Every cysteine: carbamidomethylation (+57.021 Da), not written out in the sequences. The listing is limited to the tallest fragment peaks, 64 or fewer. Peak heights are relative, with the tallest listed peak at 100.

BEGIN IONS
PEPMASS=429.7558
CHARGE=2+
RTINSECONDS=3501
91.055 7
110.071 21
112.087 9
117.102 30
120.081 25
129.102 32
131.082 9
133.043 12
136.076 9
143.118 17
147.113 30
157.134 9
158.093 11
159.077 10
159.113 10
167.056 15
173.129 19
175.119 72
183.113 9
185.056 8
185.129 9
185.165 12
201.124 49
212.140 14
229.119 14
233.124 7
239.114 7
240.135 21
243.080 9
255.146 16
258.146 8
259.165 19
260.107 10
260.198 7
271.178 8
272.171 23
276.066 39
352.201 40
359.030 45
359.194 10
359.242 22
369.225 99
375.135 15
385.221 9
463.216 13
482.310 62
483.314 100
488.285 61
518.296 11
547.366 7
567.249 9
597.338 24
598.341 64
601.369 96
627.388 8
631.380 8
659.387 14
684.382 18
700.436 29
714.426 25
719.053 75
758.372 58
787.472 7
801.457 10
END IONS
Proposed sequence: ASVIEALR, 99%
Mods: none | Molecular formula: C37H67N11O12 | Calculated monoisotopic mass: 857.4971 Da | Mass error: -0.0 ppm | Intensity explained: 23% | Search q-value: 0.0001 | Measured neutral mass: 857.497 Da | Order not shown by the fragments: A6-L7
Ion assignments: imm(R-NH3) (112.087), a2 (131.082), y1-NH3 (158.093), b2 (159.077), y1 (175.119), b3-H2O (240.135), b3 (258.146), y2-NH3 (271.178), y3 (359.242), y4 (488.285), y5 (601.369), y6 (700.436), y7 (787.472)

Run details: Recorded for this sample: organism: Cuerna striata; material: spermatostyles (pooled from several males); extract: SDS-PAGE gel slice, in-gel tryptic digest; fraction: gel slice 3. The digesting enzyme was trypsin. Instrument = Orbitrap Fusion Lumos.